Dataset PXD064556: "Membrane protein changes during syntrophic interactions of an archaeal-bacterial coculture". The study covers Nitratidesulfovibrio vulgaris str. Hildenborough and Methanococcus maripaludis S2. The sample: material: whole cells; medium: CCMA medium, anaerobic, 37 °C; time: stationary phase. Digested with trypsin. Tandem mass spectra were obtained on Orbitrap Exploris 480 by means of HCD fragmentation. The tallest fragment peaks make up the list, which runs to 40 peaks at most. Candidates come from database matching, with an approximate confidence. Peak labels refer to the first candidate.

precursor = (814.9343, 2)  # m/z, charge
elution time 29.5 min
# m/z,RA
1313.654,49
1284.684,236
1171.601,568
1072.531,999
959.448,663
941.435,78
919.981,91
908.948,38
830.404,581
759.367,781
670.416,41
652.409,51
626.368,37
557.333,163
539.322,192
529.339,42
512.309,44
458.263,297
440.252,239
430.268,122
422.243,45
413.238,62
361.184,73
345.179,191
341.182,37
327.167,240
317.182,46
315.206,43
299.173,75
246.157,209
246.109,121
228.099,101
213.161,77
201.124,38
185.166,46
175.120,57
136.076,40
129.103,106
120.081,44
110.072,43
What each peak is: 175.120: y1, 246.157: y2, 361.184: y3, 759.367: y7, 830.404: y8, 959.448: y9, 1072.531: y10, 1171.601: y11, 1284.684: y12, 246.109: b3, 345.179: b4, 458.263: b5, 557.333: b6, 670.416: b7, 941.435: y9-H2O, 228.099: b3-H2O, 327.167: b4-H2O, 440.252: b5-H2O, 539.322: b6-H2O, 652.409: b7-H2O, 317.182: a4, 430.268: a5, 529.339: a6, 185.166: int(VL-CO), 201.124: int(TV), 213.161: int(VL)
First choice: SGTVLVLEAPSVDDAR - 99%
PTMs: none
Chemical formula: C69H117N19O26
Precursor mass error: +7.6 ppm
Source protein: Superoxide dismutase (DVU_2420, Q729D1)
Taxon: Nitratidesulfovibrio vulgaris
Stretches of unproven order: S1-T3, P10-D13